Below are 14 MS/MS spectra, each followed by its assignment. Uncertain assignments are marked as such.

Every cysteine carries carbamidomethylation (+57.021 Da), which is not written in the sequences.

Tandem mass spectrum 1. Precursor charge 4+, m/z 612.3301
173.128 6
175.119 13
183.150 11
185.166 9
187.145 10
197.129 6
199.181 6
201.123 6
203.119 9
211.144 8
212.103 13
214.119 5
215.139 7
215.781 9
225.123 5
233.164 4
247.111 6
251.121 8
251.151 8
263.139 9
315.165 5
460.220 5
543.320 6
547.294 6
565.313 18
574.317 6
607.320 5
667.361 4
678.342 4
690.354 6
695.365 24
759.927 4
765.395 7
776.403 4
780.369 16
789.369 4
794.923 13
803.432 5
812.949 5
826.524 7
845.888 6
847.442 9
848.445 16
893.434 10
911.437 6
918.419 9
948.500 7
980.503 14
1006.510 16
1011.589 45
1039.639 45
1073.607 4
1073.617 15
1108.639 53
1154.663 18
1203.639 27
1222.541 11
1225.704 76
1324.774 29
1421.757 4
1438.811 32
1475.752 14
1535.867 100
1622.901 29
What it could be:
  LHTVNMQSPNVADGRPQSLILR	0.99
Molecular formula: C104H176N34O32S | Cleavages seen: 11 of 21 | Protein's organism: Danio rerio | Residues whose order the peaks leave open: L1-H2, T3-N5, M6-Q7, G14-R15, P16-L21
Annotated peaks:
m/z 1535.867: y14
m/z 1225.704: y11
m/z 1039.639: y9
m/z 1438.811: y13
m/z 1324.774: y12
m/z 1622.901: y15
m/z 565.313: b5
m/z 1154.663: y10
m/z 175.119: y1
m/z 212.103: int PN
m/z 893.434: b8-H2O
m/z 251.151: b2
m/z 826.524: y7
m/z 201.123: int TV
m/z 173.128: int TV-CO
m/z 911.437: b8
m/z 547.294: b5-H2O
m/z 315.165: int TVN
m/z 214.119: int VN
m/z 759.927: y14-NH3++
m/z 678.342: b6-H2O

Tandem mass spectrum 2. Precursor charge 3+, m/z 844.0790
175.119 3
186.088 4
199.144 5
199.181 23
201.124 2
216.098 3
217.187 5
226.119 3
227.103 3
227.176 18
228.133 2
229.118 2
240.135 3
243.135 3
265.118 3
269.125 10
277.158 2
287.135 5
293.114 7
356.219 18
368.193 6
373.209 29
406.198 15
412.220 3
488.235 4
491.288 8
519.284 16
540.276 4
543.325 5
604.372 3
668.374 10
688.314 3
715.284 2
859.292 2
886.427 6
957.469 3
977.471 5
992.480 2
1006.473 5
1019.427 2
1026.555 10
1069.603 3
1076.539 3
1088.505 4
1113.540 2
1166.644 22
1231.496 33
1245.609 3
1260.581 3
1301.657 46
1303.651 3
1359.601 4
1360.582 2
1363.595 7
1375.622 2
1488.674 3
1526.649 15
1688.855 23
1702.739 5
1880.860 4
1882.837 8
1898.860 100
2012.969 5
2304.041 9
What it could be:
  ILEYIPVTNQKPDTDDAEDPEK	0.99
Molecular formula: C110H172N26O42 | Cleavages seen: 12 of 21 | Protein's organism: Danio rerio | Residues whose order the peaks leave open: P6-V7, T8-Q10, P12-D13, T14-D16, P20-K22
Annotated peaks:
m/z 1898.860: y17
m/z 1231.496: y11
m/z 373.209: y3
m/z 199.181: a2
m/z 227.176: b2
m/z 356.219: b3
m/z 519.284: b4
m/z 406.198: int LEY
m/z 668.374: int PVTNQK
m/z 1026.555: b9-NH3
m/z 2304.041: y20
m/z 491.288: a4
m/z 293.114: int EY
m/z 1006.473: y18++
m/z 1702.739: y15
m/z 1880.860: y17-H2O
m/z 488.235: y4
m/z 540.276: int PVTNQ
m/z 1359.601: y12
m/z 243.135: int LE
m/z 412.220: int PVTN
m/z 265.118: int EY-CO
m/z 216.098: int TN
m/z 688.314: y6
m/z 227.103: int PE
m/z 957.469: b17++
m/z 1019.427: y9
m/z 201.124: int VT

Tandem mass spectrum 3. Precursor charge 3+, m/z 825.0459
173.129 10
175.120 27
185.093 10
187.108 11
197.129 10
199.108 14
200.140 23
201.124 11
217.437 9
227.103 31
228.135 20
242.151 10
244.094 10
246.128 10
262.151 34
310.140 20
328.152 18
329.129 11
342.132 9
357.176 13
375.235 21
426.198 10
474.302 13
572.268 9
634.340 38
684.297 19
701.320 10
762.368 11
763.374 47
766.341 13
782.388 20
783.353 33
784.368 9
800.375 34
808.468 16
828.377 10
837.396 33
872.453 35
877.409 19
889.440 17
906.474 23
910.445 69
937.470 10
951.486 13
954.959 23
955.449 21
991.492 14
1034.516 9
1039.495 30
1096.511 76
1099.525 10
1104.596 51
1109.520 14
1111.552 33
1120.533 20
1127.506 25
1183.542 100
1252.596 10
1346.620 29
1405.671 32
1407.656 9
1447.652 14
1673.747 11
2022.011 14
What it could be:
  NLENTEVPETYSGEFECVLSR	0.99
Molecular formula: C105H161N27O40S | Cleavages seen: 17 of 20 | Protein's organism: Danio rerio | Residues whose order the peaks leave open: N1-L2, N4-T5, P8-E9
Annotated peaks:
m/z 1183.542: y10
m/z 1096.511: y9
m/z 910.445: y7
m/z 763.374: y6
m/z 634.340: y5
m/z 800.375: b7
m/z 262.151: y2
m/z 783.353: b7-NH3
m/z 227.103: int PE
m/z 1039.495: y8
m/z 1346.620: y11
m/z 175.120: y1
m/z 1127.506: b10
m/z 200.140: a2
m/z 375.235: y3
m/z 228.135: b2
m/z 310.140: int PET-H2O
m/z 684.297: b6-NH3
m/z 328.152: int PET
m/z 199.108: int PE-CO
m/z 1109.520: b10-H2O
m/z 1447.652: y12
m/z 357.176: b3
m/z 474.302: y4
m/z 201.124: int LS
m/z 1673.747: y14
m/z 828.377: y14-H2O++
m/z 701.320: b6
m/z 197.129: int VP
m/z 1099.525: a10
m/z 173.129: int LS-CO
m/z 244.094: int EN
m/z 572.268: b5

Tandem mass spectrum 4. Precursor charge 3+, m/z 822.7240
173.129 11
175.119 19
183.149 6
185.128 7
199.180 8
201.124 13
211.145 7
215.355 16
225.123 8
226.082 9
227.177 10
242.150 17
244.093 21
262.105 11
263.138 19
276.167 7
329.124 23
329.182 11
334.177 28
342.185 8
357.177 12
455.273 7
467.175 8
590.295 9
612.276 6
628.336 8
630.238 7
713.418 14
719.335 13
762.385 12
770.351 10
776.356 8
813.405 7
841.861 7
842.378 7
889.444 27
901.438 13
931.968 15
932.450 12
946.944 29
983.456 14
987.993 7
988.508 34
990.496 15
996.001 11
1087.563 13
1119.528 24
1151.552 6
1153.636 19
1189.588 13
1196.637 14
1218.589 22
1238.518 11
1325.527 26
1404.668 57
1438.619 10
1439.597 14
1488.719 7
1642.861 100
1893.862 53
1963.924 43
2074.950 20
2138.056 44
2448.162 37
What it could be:
  SSSLQAPIMLLSGHEGEVYCCK	0.90
Molecular formula: C104H168N28O35S3 | Cleavages seen: 10 of 21 | Protein's organism: Danio rerio | Residues whose order the peaks leave open: L4-Q5, P7-I8, G13-V18, C20-K22
Annotated peaks:
m/z 1963.924: y17
m/z 946.944: y16++
m/z 1325.527: y11
m/z 244.093: b3-H2O
m/z 2074.950: y18-NH3
m/z 357.177: b4-H2O
m/z 1238.518: y10
m/z 262.105: b3
m/z 1438.619: y12
m/z 776.356: y13++
m/z 467.175: y3
m/z 630.238: y4
m/z 841.861: y14++

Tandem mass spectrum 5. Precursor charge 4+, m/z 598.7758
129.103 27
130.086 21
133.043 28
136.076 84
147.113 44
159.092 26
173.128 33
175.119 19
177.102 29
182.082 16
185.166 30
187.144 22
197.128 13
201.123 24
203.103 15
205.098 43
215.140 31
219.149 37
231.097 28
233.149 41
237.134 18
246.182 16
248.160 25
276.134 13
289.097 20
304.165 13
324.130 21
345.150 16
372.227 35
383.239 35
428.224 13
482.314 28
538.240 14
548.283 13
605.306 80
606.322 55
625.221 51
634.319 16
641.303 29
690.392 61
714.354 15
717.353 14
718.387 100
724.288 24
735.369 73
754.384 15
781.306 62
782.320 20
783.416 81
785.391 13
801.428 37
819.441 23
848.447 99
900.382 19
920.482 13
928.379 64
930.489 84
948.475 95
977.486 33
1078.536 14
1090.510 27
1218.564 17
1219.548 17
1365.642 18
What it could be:
  ADHADDVGFVFGACFWDVHVK	0.99
Molecular formula: C110H150N28O31S | Cleavages seen: 14 of 20 | Protein's organism: Danio rerio | Residues whose order the peaks leave open: A1-H3, A4-D6, G12-A13, W16-D17
Annotated peaks:
m/z 930.489: y7
m/z 783.416: y6
m/z 928.379: b9
m/z 781.306: b8
m/z 625.221: b6
m/z 147.113: y1
m/z 383.239: y3
m/z 482.314: y4
m/z 133.043: imm. C(cam)
m/z 1090.510: y8
m/z 129.103: y1-H2O
m/z 159.092: imm. W
m/z 724.288: b7
m/z 130.086: y1-NH3
m/z 324.130: b3
m/z 289.097: int GAC
m/z 900.382: a9
m/z 1365.642: y11
m/z 1218.564: y10
m/z 246.182: y2
m/z 538.240: int WDVH
m/z 304.165: int VGF
m/z 276.134: int FGA

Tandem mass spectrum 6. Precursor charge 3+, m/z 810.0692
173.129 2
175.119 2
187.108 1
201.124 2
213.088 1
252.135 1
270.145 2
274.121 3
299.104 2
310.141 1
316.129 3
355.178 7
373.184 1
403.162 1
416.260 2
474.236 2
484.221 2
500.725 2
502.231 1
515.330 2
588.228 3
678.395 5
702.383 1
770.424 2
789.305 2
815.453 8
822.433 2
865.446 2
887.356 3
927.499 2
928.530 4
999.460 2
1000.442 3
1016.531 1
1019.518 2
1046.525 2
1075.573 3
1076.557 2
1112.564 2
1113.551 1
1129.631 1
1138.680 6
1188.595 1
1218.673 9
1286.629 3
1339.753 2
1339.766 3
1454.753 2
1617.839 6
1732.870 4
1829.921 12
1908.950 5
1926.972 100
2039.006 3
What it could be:
  VSWEPPDYDGGSPILHYVLQR	0.99
Molecular formula: C112H162N28O33 | Cleavages seen: 14 of 20 | Protein's organism: Danio rerio | Residues whose order the peaks leave open: V1-S2, Y8-D9, G10-S12, P13-I14, L19-Q20
Annotated peaks:
m/z 1926.972: y17
m/z 1829.921: y16
m/z 815.453: y6
m/z 355.178: b3-H2O
m/z 1617.839: y14
m/z 1138.680: y9
m/z 678.395: y5
m/z 1908.950: y17-H2O
m/z 1732.870: y15
m/z 928.530: y7
m/z 316.129: int WE
m/z 274.121: int SW
m/z 2039.006: y18-NH3
m/z 588.228: int PPDYD
m/z 1339.753: y12
m/z 484.221: b4-H2O
m/z 515.330: y4
m/z 175.119: y1
m/z 416.260: y3
m/z 474.236: a4
m/z 502.231: b4
m/z 403.162: int SWE
m/z 373.184: b3
m/z 213.088: int PD
m/z 187.108: b2
m/z 310.141: int PPD

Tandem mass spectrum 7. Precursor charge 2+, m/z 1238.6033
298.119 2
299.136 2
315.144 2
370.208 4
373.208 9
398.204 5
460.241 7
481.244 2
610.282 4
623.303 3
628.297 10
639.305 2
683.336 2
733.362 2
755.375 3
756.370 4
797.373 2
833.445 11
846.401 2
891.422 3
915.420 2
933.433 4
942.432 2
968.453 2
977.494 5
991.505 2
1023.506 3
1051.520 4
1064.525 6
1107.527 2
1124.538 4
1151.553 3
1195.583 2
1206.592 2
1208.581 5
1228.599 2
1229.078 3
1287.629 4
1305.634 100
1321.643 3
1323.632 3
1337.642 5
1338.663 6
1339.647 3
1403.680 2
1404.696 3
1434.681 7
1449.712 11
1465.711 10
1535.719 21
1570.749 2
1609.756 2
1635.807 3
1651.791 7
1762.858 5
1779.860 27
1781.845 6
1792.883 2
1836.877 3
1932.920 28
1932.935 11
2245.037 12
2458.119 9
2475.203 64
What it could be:
  GSTGLQGIPGERGQDGPPGTMGPPGR	0.90
Molecular formula: C102H166N34O36S | Cleavages seen: 7 of 25 | Protein's organism: Danio rerio | Residues whose order the peaks leave open: G1-Q6, G7-I8, P9-R12, G13-Q14, G16-P24
Annotated peaks:
m/z 2245.037: b24
m/z 1932.935: y20
m/z 1338.663: b14
m/z 398.204: b5-H2O
m/z 1762.858: y18
m/z 1321.643: b14-NH3
m/z 1023.506: y11
m/z 1323.632: y14
m/z 1151.553: b25++
m/z 1107.527: y23-NH3++

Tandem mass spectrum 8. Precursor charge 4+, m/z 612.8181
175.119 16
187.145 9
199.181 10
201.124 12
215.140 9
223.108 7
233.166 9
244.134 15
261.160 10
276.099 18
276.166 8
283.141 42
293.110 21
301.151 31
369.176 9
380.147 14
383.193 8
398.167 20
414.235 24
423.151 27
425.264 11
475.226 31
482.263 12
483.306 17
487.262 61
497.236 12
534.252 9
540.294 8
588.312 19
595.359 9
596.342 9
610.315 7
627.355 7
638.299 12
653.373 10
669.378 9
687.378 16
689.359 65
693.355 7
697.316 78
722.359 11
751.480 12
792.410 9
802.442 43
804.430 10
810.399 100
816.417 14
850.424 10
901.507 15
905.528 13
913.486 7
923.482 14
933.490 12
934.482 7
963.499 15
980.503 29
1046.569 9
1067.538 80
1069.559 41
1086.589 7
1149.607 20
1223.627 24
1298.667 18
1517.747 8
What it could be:
  RLVNWSCTLNSAISDIEVDKK	0.60
Annotated peaks:
m/z 483.306: b4
m/z 933.490: y8
m/z 850.424: b15-H2O++
m/z 1046.569: y9
m/z 669.378: b5

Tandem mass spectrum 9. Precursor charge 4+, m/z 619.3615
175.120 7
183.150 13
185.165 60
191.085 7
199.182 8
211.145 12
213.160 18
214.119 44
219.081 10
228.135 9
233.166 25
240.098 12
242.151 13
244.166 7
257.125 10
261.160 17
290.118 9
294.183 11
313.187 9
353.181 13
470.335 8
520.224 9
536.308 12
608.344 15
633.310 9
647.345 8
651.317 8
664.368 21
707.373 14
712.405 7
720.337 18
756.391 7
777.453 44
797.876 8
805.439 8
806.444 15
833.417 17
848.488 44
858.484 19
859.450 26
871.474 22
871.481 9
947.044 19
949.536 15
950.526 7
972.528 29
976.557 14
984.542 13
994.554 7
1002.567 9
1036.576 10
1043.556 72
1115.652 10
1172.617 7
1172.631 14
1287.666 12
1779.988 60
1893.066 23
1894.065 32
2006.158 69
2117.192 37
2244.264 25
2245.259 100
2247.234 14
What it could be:
  VIQQLLALRPDQQLHIFNSLK	0.90
Molecular formula: C113H188N32O30 | Cleavages seen: 6 of 20 | Protein's organism: Danio rerio | Residues whose order the peaks leave open: V1-I2, A7-L14, H15-I16, F17-K21
Annotated peaks:
m/z 2245.259: y19-NH3
m/z 2006.158: y17
m/z 185.165: a2
m/z 1779.988: y15
m/z 2117.192: y18-NH3
m/z 1894.065: y16 isotope
m/z 2244.264: y19-H2O
m/z 1893.066: y16
m/z 858.484: y7
m/z 947.044: y16++
m/z 213.160: b2
m/z 608.344: y5

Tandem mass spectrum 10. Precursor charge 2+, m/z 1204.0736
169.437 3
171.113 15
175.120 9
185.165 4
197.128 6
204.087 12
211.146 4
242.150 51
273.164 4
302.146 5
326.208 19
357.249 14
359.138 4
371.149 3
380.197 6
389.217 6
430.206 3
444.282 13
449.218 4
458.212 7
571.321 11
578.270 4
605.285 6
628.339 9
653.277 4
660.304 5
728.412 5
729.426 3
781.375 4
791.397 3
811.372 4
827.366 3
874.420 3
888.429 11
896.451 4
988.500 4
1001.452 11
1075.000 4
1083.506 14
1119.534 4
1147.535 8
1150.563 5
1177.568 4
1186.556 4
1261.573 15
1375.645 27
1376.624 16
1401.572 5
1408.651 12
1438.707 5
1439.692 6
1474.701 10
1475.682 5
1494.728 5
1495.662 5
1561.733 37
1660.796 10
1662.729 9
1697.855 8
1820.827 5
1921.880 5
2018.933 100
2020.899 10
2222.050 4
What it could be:
  GIAFPTCVSVNNCVCHFSPIK	0.50
  GIAFPTCVSVNNCVCHFSPLK	0.50
I/L variants: identical fragment masses.
Annotated peaks for the leading candidate:
m/z 2018.933: y17
m/z 242.150: b3
m/z 1561.733: y13
m/z 1375.645: y11
m/z 1261.573: y10
m/z 171.113: b2
m/z 1083.506: y18++
m/z 357.249: y3
m/z 444.282: y4
m/z 1001.452: y17-NH3++
m/z 888.429: y7
m/z 1474.701: y12
m/z 1660.796: y14
m/z 1662.729: b15-NH3
m/z 1147.535: y9
m/z 389.217: b4
m/z 728.412: y6
m/z 1921.880: y16
m/z 1820.827: y15
m/z 1075.000: y18-NH3++
m/z 211.146: int PI
m/z 359.138: int PTC
m/z 781.375: y13++

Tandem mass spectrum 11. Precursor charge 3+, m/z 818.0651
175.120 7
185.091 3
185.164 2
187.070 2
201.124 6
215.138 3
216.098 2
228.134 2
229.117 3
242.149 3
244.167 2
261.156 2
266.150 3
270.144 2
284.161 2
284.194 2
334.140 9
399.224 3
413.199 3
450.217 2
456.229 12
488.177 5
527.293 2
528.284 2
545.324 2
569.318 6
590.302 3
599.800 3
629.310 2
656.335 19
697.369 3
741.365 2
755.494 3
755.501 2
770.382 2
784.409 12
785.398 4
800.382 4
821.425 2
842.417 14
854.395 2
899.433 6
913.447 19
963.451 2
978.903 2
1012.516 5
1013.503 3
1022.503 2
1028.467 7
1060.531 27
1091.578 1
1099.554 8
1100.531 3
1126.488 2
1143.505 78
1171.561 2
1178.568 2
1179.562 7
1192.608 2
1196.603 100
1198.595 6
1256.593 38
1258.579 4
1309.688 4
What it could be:
  RIEGAEWGEDLPSVESQLGSHR	0.99
Molecular formula: C104H162N32O37 | Cleavages seen: 15 of 21 | Protein's organism: Danio rerio | Residues whose order the peaks leave open: R1-A5, G19-H21
Annotated peaks:
m/z 1196.603: y11
m/z 1143.505: b10
m/z 1256.593: b11
m/z 913.447: y8
m/z 656.335: b6
m/z 842.417: b7
m/z 784.409: y7
m/z 456.229: y4
m/z 1099.554: y10
m/z 175.120: y1
m/z 1179.562: y11-NH3
m/z 1028.467: b9
m/z 201.124: int DL-CO
m/z 569.318: y5
m/z 899.433: b8
m/z 1012.516: y9
m/z 488.177: int WGED
m/z 1309.688: y12
m/z 229.117: int DL
m/z 697.369: y6
m/z 185.091: int PS
m/z 590.302: y11-NH3++
m/z 266.150: int PSV-H2O
m/z 242.149: int QL
m/z 413.199: b7-NH3++
m/z 187.070: int EG
m/z 770.382: b14++
m/z 527.293: b5
m/z 216.098: int SQ
m/z 284.161: int PSV
m/z 963.451: y17++
m/z 450.217: b8++
m/z 1126.488: b10-NH3

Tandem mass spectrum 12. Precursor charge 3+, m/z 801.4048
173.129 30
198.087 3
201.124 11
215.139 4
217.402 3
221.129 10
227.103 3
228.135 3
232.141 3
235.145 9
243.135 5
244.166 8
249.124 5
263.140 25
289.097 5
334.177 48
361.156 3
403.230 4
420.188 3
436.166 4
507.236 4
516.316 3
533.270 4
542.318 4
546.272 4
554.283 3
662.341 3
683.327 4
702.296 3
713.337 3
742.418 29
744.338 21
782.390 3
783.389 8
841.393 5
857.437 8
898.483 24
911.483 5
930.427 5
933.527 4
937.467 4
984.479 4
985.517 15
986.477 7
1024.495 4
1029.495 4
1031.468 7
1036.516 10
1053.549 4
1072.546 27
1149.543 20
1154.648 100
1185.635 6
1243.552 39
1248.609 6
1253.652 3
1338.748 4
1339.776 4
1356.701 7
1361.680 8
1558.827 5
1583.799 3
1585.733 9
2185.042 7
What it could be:
  TVQSNFQHVLVYEDPELQQK	0.90
Molecular formula: C107H164N28O35 | Cleavages seen: 9 of 19 | Protein's organism: Danio rerio | Residues whose order the peaks leave open: T1-V2, Q3-V9, P15-E16, Q18-K20
Annotated peaks:
m/z 173.129: a2
m/z 742.418: y6
m/z 1149.543: y9
m/z 201.124: b2
m/z 1361.680: y11
m/z 857.437: y7
m/z 2185.042: y18-NH3
m/z 986.477: y8
m/z 1248.609: y10
m/z 1024.495: b9-NH3
m/z 403.230: y3
m/z 1253.652: b11
m/z 516.316: y4

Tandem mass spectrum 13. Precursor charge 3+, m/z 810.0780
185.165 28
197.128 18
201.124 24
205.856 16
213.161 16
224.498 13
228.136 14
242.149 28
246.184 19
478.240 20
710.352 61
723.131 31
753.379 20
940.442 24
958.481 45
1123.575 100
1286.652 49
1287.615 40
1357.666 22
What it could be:
  QLSDWSLAGLAYSNLVYDWVK	0.90
Molecular formula: C114H166N26O33 | Cleavages seen: 7 of 20 | Protein's organism: Danio rerio | Residues whose order the peaks leave open: Q1-L2, S3-G9, S13-V16, Y17-W19, V20-K21
Annotated peaks:
m/z 1123.575: y9
m/z 710.352: y5
m/z 1286.652: y10
m/z 958.481: b9
m/z 1287.615: b12-H2O
m/z 242.149: b2
m/z 185.165: int LV-CO
m/z 201.124: int LS
m/z 940.442: b9-H2O
m/z 1357.666: y11
m/z 246.184: y2
m/z 213.161: int LV
m/z 228.136: int NL

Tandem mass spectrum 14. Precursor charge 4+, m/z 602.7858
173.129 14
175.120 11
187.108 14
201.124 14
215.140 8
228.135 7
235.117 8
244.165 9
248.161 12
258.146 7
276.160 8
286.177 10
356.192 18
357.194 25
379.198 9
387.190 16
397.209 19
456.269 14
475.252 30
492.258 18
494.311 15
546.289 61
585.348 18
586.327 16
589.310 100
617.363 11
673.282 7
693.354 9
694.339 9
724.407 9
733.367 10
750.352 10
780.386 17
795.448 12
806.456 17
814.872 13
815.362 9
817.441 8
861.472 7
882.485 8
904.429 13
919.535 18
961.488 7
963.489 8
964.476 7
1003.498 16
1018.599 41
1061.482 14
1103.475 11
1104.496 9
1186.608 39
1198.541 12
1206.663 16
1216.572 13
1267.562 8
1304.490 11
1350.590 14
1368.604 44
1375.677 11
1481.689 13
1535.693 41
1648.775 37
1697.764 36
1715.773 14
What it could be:
  EEREELSSTHSTIESFAAQEK	0.90
Molecular formula: C100H158N28O41 | Cleavages seen: 9 of 20 | Protein's organism: Danio rerio | Residues whose order the peaks leave open: E1-E5, L6-T9, S11-I13, A18-Q19, E20-K21
Annotated peaks:
m/z 546.289: y5
m/z 1368.604: b12-H2O
m/z 1697.764: b15-H2O
m/z 475.252: y4
m/z 780.386: y7
m/z 387.190: y3-NH3
m/z 1061.482: b9
m/z 1715.773: b15
m/z 1481.689: b13-H2O
m/z 814.872: b14++
m/z 1198.541: b10
m/z 750.352: b13++
m/z 693.354: y6
m/z 276.160: y2
m/z 1267.562: b11-H2O
m/z 673.282: b5
m/z 258.146: y2-H2O

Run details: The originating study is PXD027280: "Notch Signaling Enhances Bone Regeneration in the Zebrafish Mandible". The sample material stems from Danio rerio. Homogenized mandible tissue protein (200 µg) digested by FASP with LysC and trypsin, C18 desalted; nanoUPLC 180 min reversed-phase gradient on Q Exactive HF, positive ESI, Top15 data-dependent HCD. Proteins were digested with trypsin. Data acquired on Q Exactive HF. Charge deconvolution was applied to those fragments whose charge was readable.